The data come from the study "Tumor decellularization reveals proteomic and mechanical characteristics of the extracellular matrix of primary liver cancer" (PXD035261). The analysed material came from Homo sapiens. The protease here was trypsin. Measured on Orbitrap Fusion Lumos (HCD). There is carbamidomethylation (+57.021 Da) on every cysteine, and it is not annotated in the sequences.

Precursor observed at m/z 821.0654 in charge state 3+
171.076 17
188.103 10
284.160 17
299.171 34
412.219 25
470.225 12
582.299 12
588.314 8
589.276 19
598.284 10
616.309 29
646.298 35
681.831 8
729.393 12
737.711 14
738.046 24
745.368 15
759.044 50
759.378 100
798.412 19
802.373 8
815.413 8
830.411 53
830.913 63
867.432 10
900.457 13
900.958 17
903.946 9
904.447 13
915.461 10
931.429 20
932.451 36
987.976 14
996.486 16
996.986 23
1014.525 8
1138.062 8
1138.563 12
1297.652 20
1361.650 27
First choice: GEP[Oxidation]GLQGFP[Oxidation]GKP[Oxidation]GFLGEVGPP[Oxidation]GM[Oxidation]R
Match confidence: 25%
Not ruled out: GEP[Oxidation]GLQGFP[Oxidation]GKP[Oxidation]GFLGEVGP[Oxidation]P[Oxidation]GMR (confidence 10%); none of these (confidence 65%)
Precursor neutral mass: 2460.174 Da
Matched peaks for the first candidate:
171.076 17 n/a
188.103 10 n/a
284.160 17 internal-P[Oxidation]GL
299.171 34 internal-GLQ
412.219 25 internal-P[Oxidation]GLQ
470.225 12 b5
582.299 12 y6-CH4SO
588.314 8 n/a
589.276 19 y5
598.284 10 b6
616.309 29 internal-P[Oxidation]GLQGF
646.298 35 y6
681.831 8 n/a
729.393 12 n/a
737.711 14 n/a
738.046 24 n/a
745.368 15 y7
759.044 50 y22(3+)
759.378 100 y22(3+) M+1
798.412 19 y16-CH4SO(2+)
802.373 8 b8
815.413 8 n/a
830.411 53 y16(2+)
830.913 63 y16(2+) M+1
867.432 10 y9-CH4SO
900.457 13 y18-CH4SO(2+)
900.958 17 y18-CH4SO(2+) M+1
903.946 9 y17(2+)
904.447 13 y17(2+) M+1
915.461 10 n/a
931.429 20 y9
932.451 36 y18(2+)
987.976 14 y19-NH3(2+)
996.486 16 y19(2+)
996.986 23 y19(2+) M+1
1014.525 8 n/a
1138.062 8 y22(2+)
1138.563 12 y22(2+) M+1
1297.652 20 y13-CH4SO
1361.650 27 y13